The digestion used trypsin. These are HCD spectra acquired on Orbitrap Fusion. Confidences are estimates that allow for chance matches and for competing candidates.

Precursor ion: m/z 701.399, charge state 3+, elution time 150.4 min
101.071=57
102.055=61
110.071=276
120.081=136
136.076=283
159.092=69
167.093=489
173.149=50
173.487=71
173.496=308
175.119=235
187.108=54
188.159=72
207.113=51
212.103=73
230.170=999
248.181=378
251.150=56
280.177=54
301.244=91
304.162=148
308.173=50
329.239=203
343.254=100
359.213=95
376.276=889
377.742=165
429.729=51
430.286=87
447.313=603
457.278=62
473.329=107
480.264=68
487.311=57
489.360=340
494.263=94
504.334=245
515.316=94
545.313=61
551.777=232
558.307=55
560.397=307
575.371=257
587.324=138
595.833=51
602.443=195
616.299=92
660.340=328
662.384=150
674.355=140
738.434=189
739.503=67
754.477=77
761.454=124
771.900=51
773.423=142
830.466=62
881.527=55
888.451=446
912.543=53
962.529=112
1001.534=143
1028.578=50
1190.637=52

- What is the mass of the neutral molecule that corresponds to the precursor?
  2101.175 Da, from (m/z − 1.00728) × 3.

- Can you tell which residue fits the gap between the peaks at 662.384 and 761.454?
  The match is valine (V): gap 99.070, residue mass 99.068.

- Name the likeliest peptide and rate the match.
  1) [TMT6plex]-VWFVSNIDGTH[Carbamidomethyl]IAK[TMT6plex] (confidence 90%)

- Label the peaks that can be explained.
  376.276 y1, 447.313 y2, 560.397 y3, 754.477 y4, 377.742 y4++, 912.543 y6, 329.239 b1, 515.316 b2, 662.384 b3, 761.454 b4, 962.529 b6, 1190.637 b8, 771.900 b11++, 430.286 y2-NH3, 301.244 a1, 110.071 H immonium, 120.081 F immonium, 159.092 W immonium, 230.170 whole tag

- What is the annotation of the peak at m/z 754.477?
  m/z 754.477 is y4: the last 4 residues (HIAK), charge 1+.

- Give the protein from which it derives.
  Glucose-6-phosphate isomerase (GPI, P08059), residues 181 to 194 (not unique: other genes encoding it, 1).

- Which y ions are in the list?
  y1, y2, y3, y4 and y6.

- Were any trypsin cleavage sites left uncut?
  None were missed.